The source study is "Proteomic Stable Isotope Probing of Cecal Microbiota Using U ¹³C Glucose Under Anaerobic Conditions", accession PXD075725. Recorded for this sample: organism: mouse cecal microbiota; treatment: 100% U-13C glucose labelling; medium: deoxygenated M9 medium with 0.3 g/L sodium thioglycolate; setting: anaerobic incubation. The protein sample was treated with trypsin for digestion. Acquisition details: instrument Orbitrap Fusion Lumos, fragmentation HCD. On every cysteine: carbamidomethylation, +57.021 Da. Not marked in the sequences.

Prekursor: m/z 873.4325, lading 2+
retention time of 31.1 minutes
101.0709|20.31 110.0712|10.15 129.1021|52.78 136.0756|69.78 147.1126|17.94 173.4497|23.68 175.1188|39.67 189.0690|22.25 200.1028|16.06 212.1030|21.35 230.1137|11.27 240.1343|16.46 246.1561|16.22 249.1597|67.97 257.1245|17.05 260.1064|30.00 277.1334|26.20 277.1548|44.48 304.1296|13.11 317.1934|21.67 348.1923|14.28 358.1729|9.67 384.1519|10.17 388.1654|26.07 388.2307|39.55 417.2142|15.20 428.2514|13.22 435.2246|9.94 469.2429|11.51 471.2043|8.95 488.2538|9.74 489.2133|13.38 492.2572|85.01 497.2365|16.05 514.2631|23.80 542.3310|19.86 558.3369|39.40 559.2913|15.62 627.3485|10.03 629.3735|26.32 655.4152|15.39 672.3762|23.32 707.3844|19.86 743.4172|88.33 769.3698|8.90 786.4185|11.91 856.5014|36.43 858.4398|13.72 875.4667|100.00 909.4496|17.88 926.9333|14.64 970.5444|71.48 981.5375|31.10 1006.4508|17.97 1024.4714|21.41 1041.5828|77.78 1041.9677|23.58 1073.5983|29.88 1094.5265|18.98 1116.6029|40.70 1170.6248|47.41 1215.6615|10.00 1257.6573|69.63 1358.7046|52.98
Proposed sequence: MGAQTSEANINAGIAAAR 99%
Mods: none
Formula: C70H120N24O26S
Error: -1.3 ppm
Matched intensity: 42%
Cleavages seen: 15 of 17
Measured neutral mass: 1744.850 Da
Ions assigned:
101.0709|20.31(immonium Q) 110.0712|10.15(?) 129.1021|52.78(?) 136.0756|69.78(?) 147.1126|17.94(?) 173.4497|23.68(?) 175.1188|39.67(y1) 189.0690|22.25(b2) 200.1028|16.06(?) 212.1030|21.35(?) 230.1137|11.27(?) 240.1343|16.46(?) 246.1561|16.22(y2) 249.1597|67.97(?) 257.1245|17.05(internal-GAQ) 260.1064|30.00(b3) 277.1334|26.20(?) 277.1548|44.48(?) 304.1296|13.11(?) 317.1934|21.67(y3) 348.1923|14.28(?) 358.1729|9.67(internal-GAQT) 384.1519|10.17(?) 388.1654|26.07(b4) 388.2307|39.55(y4) 417.2142|15.20(?) 428.2514|13.22(?) 435.2246|9.94(?) 469.2429|11.51(?) 471.2043|8.95(b5-18) 488.2538|9.74(?) 489.2133|13.38(b5) 492.2572|85.01(?) 497.2365|16.05(?) 514.2631|23.80(?) 542.3310|19.86(?) 558.3369|39.40(y6) 559.2913|15.62(?) 627.3485|10.03(?) 629.3735|26.32(y7) 655.4152|15.39(?) 672.3762|23.32(?) 707.3844|19.86(?) 743.4172|88.33(y8) 769.3698|8.90(?) 786.4185|11.91(?) 856.5014|36.43(y9) 858.4398|13.72(?) 875.4667|100.00(?) 909.4496|17.88(?) 926.9333|14.64(?) 970.5444|71.48(y10) 981.5375|31.10(?) 1006.4508|17.97(?) 1024.4714|21.41(?) 1041.5828|77.78(y11) 1041.9677|23.58(?) 1073.5983|29.88(?) 1094.5265|18.98(?) 1116.6029|40.70(?) 1170.6248|47.41(y12) 1215.6615|10.00(?) 1257.6573|69.63(y13) 1358.7046|52.98(y14)